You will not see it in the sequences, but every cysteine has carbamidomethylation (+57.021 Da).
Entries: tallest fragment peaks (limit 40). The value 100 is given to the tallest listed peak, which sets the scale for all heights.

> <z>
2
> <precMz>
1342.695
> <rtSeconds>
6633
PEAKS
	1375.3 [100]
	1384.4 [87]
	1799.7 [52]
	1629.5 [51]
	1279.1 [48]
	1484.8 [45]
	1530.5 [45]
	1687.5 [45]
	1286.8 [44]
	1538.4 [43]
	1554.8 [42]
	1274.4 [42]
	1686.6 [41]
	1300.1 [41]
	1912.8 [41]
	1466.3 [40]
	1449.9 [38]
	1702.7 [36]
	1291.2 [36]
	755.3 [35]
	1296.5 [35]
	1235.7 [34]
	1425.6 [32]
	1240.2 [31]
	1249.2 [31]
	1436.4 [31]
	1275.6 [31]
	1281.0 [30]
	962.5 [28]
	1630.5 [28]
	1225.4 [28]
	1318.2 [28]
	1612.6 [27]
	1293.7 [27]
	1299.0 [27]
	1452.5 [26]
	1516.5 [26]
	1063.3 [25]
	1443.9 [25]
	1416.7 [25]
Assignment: FNIQGLVIIGGFEAYTGGLELMEGR [0.90]
Modifications: none
Elemental formula: C122H190N30O36S
Theoretical neutral mass: 2683.3680 Da
Intensity explained: 29%
Bond coverage: 8 of 24
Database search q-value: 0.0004
Order taken from the database: F1-G5, L6-V7, G11-F12, Y15-R25
Labelled peaks: y17 = 1799.7 | y15 = 1629.5 | y16 13C = 1687.5 | y16 = 1686.6 | y18 = 1912.8 | b7-NH3 = 755.3 | y12 = 1296.5 | y13 = 1425.6 | y15 13C = 1630.5 | y11 = 1225.4 | y15-NH3 = 1612.6 | y20^2 = 1063.3

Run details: Digest: trypsin. The data were collected using CID fragmentation. Low-resolution MS/MS; allow 0.5 m/z on fragment masses.